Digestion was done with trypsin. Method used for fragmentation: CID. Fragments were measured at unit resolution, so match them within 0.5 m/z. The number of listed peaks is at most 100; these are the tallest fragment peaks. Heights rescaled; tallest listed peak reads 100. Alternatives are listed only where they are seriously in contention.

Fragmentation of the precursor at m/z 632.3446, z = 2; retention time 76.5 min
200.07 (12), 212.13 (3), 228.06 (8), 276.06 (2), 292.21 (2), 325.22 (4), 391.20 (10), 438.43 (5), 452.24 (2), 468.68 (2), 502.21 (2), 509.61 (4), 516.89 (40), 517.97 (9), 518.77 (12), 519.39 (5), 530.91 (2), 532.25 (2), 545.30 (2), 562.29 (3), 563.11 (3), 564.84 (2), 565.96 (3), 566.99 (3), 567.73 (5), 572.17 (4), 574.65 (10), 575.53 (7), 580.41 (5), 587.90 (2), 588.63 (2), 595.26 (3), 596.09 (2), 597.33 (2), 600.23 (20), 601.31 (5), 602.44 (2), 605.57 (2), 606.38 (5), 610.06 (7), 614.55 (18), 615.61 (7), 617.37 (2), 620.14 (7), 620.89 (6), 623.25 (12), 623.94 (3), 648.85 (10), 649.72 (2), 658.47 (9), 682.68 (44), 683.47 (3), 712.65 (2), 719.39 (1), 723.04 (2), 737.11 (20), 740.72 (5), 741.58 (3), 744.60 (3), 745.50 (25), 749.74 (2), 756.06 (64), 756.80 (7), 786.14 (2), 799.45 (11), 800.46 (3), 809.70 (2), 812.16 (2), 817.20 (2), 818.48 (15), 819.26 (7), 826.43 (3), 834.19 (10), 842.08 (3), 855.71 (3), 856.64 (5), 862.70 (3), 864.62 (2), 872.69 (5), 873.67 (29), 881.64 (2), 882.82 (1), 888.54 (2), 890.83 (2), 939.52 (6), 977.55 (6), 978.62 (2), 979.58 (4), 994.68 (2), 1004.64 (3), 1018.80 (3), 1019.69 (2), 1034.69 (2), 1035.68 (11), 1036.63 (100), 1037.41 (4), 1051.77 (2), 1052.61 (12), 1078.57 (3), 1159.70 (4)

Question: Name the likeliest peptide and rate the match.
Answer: NIYQSGYILGK[Label:13C(6)15N(2)] (confidence 0.99)

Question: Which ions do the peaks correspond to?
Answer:
212.13 → y2
325.22 → y3
438.43 → y4
658.47 → y6
745.50 → y7
873.67 → y8
1036.63 → y9
518.77 → y9++
391.20 → b3
519.39 → b4
606.38 → b5
826.43 → b7
939.52 → b8
1052.61 → b9
200.07 → a2
623.25 → precursor-H2O++

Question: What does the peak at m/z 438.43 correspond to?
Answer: That's y4 at m/z 438.43, in other words the last 4 residues (ILGK), charge 1+.